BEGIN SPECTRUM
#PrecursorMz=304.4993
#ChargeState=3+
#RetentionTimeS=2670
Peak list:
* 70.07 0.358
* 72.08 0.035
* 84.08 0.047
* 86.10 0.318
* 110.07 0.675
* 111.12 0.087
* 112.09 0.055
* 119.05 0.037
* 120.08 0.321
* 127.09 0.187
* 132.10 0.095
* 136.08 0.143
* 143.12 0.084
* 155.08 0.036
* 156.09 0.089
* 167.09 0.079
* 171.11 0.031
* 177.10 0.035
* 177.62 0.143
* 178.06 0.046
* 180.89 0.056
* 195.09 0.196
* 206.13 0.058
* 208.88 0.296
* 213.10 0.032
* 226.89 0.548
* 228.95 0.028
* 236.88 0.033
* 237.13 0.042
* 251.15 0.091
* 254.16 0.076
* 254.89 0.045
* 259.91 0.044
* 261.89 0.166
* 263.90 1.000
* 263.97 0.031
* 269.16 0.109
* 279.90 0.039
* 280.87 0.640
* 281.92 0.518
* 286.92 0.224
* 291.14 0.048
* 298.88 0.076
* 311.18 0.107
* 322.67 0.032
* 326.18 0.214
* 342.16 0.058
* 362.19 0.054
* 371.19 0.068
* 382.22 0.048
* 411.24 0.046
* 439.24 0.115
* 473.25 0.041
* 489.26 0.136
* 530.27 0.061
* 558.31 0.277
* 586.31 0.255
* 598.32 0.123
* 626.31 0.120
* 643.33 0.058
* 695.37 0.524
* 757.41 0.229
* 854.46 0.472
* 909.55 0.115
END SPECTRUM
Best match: GPRAGFGHL (0.99)
Modified residues: none | Elemental formula: C41H62N14O10 | Monoisotopic mass: 910.4773 Da | Explained intensity: 42% | From protein: ATP-dependent RNA helicase DHX58 (DHX58, Q96C10) | Position in protein: 85-93 | Order taken from the database: none
Explained peaks: 132.10 is y1, 269.16 is y2, 326.18 is y3, 473.25 is y4, 237.13 is y4 2+, 530.27 is y5, 757.41 is y7, 854.46 is y8, 155.08 is b2, 311.18 is b3, 156.09 is b3 2+, 382.22 is b4, 439.24 is b5, 586.31 is b6, 643.33 is b7, 251.15 is y2-H2O, 127.09 is a2, 411.24 is a5, 558.31 is a6, 342.16 is internal FGH, 70.07 is immonium P, 86.10 is immonium L/I, 110.07 is immonium H, 112.09 is immonium R-NH3, 120.08 is immonium F

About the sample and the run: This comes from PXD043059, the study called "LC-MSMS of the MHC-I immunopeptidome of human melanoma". The material is from Homo sapiens. Experimental condition: extract: MHC class I immunoprecipitated peptides. Enzyme: none (no digestion step). The instrument in this experiment was orbitrap.